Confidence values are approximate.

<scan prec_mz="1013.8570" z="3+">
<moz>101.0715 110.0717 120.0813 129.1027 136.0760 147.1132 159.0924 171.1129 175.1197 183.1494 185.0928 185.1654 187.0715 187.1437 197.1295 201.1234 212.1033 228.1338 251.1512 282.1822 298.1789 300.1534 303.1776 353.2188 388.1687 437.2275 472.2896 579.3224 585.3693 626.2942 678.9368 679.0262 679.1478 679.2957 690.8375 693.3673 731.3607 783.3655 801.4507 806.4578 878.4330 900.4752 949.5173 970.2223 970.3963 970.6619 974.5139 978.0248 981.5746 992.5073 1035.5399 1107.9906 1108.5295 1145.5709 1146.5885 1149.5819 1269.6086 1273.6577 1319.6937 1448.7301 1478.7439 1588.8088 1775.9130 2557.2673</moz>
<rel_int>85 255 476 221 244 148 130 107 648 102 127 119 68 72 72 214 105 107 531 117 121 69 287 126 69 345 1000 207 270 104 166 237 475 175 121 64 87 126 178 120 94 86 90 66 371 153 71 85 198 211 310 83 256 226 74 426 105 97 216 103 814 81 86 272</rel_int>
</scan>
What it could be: {"TLQHVNIGEC[Carbamidomethyl]INVIEGLNSFSELPSLR": "99%"}
Chemical formula: C132H215N37O43S | Theoretical neutral mass: 3038.5495 Da | Intensity explained: 50% | Bond coverage: 13 of 26 | Protein's organism: Trypanosoma brucei | Stretches of unproven order: T1-V5, G8-E9, C10-V13, G16-L17, S19-F20, S21-E22, P24-L26
Marked peaks: 101.0715 [immonium Q], 110.0717 [immonium H], 120.0813 [immonium F], 171.1129 [int. IG], 175.1197 [y1], 185.0928 [int. PS], 187.0715 [int. GE], 187.1437 [a2], 197.1295 [b2-H2O], 201.1234 [int. SL], 228.1338 [y4-NH3²⁺], 300.1534 [int. IGE], 472.2896 [y4], 579.3224 [b5], 585.3693 [y5], 693.3673 [b6], 731.3607 [b13-NH3²⁺], 801.4507 [y7], 806.4578 [b7], 974.5139 [b9-H2O], 992.5073 [b9], 1035.5399 [y9], 1149.5819 [y10], 1319.6937 [y12], 1448.7301 [y13], 1478.7439 [b13]

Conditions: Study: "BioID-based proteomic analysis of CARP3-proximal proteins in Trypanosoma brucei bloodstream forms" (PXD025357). This one is from Trypanosoma brucei. Recorded for this sample: material: cells; time: bloodstream form. The enzyme used for digestion was trypsin. Data acquired on Q Exactive. Charge deconvolution was applied to those fragments whose charge was readable.